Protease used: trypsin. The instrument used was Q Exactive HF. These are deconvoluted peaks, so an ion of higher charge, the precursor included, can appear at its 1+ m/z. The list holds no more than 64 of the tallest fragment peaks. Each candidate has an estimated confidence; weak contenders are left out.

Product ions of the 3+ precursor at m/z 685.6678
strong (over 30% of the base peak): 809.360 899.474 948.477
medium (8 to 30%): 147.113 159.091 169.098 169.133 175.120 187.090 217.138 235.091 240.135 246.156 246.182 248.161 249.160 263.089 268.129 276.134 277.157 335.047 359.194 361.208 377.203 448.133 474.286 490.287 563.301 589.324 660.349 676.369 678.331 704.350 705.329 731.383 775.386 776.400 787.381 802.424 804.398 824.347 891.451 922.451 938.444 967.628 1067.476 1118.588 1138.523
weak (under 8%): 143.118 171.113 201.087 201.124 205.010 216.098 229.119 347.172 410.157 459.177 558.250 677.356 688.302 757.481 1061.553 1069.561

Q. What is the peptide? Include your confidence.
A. FASNGVEVLAEYADDIDVK
Confidence: 0.99

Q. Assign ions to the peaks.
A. y1 (147.113), y2 (246.182), y3 (361.208), y4 (474.286), y5 (589.324), y6 (704.350), y7 (775.386), y8 (938.444), y9 (1067.476), y10 (1138.523), b7 (705.329), b8 (804.398), b7-NH3 (688.302), b9-H2O (899.474), a8 (776.400)

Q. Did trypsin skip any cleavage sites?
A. No missed sites.

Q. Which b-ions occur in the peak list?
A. b7 and b8.

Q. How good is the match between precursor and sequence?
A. Referenced to the computed m/z of 685.6687, the error is -1.4 ppm.

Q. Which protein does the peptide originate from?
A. BPL/LPL catalytic domain-containing protein (SMACR_00725, A0A8S9A2F1), residues 188 to 206.